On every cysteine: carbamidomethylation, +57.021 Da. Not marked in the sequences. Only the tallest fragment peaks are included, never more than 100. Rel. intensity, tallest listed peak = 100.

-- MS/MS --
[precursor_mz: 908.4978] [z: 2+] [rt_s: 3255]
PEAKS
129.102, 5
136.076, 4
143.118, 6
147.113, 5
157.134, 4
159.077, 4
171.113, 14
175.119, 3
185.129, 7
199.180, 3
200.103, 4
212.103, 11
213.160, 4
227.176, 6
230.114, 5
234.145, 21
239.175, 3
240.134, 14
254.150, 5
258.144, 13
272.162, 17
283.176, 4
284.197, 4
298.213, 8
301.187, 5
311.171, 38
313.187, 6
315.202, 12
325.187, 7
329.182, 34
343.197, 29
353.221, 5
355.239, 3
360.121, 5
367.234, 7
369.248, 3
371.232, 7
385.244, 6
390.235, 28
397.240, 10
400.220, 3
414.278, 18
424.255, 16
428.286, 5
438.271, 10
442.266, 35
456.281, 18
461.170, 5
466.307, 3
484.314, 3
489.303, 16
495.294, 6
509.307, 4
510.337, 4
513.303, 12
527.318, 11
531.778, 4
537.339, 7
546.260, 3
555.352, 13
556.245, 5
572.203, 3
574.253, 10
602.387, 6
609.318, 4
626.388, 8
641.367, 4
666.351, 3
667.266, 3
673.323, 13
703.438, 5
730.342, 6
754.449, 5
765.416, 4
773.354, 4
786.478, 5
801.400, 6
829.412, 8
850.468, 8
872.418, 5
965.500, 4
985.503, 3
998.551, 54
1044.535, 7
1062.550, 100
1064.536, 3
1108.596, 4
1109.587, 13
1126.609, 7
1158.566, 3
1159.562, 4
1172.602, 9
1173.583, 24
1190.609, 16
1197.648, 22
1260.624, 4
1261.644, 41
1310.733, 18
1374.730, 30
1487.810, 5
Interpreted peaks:
m/z 147.113: y1
m/z 234.145: y2
m/z 390.235: y4
m/z 489.303: y5
m/z 602.387: y6
m/z 703.438: y7
m/z 850.468: y8
m/z 965.500: y9
m/z 1062.550: y10
m/z 531.778: y10++
m/z 1190.609: y11
m/z 1261.644: y12
m/z 1374.730: y13
m/z 1487.810: y14
m/z 171.113: b2
m/z 258.144: b3
m/z 329.182: b4
m/z 442.266: b5
m/z 555.352: b6
m/z 626.388: b7
m/z 754.449: b8
m/z 129.102: y1-H2O
m/z 315.202: y3-H2O
m/z 998.551: y10-CH4SO
m/z 1044.535: y10-H2O
m/z 1126.609: y11-CH4SO
m/z 1172.602: y11-H2O
m/z 1173.583: y11-NH3
m/z 1197.648: y12-CH4SO
m/z 1310.733: y13-CH4SO
m/z 240.134: b3-H2O
m/z 311.171: b4-H2O
m/z 424.255: b5-H2O
m/z 537.339: b6-H2O
m/z 143.118: a2
m/z 301.187: a4
m/z 157.134: int. AI-CO
m/z 159.077: int. AS
m/z 185.129: int. AI
m/z 199.180: int. IL-CO
m/z 200.103: int. AQ
m/z 212.103: int. ASA-H2O
m/z 213.160: int. LV
m/z 227.176: int. IL
m/z 230.114: int. ASA
m/z 254.150: int. SAI-H2O
m/z 272.162: int. SAI
m/z 298.213: int. AIL
m/z 313.187: int. LAQ
m/z 343.197: int. ASAI
m/z 360.121: int. PDM(+15.99)
m/z 369.248: int. AILA
m/z 371.232: int. TLVG
m/z 385.244: int. SAIL
m/z 461.170: int. PDM(+15.99)T
m/z 574.253: int. PDM(+15.99)TL
m/z 673.323: int. PDM(+15.99)TLV
Likeliest peptide: VASAILAQPDM(+15.99)TLVGVSK
Assignment confidence: 0.99
Other candidates: none in contention
Molecular formula: C79H138N20O26S | Calculated monoisotopic mass: 1814.9812 Da | Backbone bonds with an ion: 15 of 17 | Order not shown by the fragments: V1-A2, G15-V16

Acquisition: Experimental condition: organism: Metallosphaera javensis and Candidatus Micrarchaeota ARM-1; material: whole cells; treatment: co-culture with symbiont ARM-1. Proteins were proteolysed with trypsin. Setup: Orbitrap Exploris 480, HCD.